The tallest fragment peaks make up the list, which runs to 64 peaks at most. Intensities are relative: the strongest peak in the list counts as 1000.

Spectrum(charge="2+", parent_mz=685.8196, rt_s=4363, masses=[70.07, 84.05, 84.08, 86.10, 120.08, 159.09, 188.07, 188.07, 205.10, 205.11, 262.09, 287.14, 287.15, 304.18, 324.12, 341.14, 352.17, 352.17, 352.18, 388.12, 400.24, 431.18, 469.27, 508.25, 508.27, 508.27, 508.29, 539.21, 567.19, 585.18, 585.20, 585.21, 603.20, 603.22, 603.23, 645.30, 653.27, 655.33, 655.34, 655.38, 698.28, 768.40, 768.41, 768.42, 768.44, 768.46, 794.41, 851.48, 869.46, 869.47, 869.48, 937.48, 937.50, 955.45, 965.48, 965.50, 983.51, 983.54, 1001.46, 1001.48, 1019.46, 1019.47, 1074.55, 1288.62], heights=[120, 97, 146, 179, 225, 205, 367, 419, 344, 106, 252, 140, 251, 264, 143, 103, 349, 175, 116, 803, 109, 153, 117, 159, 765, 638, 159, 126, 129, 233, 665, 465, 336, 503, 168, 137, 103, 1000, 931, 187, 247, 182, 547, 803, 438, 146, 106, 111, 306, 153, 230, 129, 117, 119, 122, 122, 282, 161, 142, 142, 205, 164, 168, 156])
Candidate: (pyro)-QEM(ox)NTLFRFW
Confidence: secure, 99%
Other possibilities: none
Molecular formula: C64H87N15O17S
Calculated monoisotopic mass: 1369.6125 Da
Precursor mass error: +8.9 ppm
Share of listed intensity explained: 43%
Bonds covered: 7 of 9
Precursor neutral mass: 1369.625 Da
Order not fixed by the main ion series: Q1-M3
Ion assignments:
205.10 y1
352.17 y2
508.27 y3
655.33 y4
768.42 y5
869.46 y6
983.51 y7
388.12 b3
603.20 b5
1019.46 b8
965.50 y7-H2O
539.21 b5-CH4SO
585.20 b5-H2O
698.28 b6-H2O
1001.46 b8-H2O
84.05 a1
262.09 internal-M(ox)N
86.10 imm(L/I)
120.08 imm(F)
159.09 imm(W)

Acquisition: Derived from Homo sapiens. Sample details: strain: LCL 721.220; material: B-lymphoblast cell line; genotype: HLA-B*44:02 with tapasin; extract: MHC class I immunoaffinity purified peptides, acid eluted; fraction: 7. No protease was added before measurement. Source instrument: TripleTOF 5600.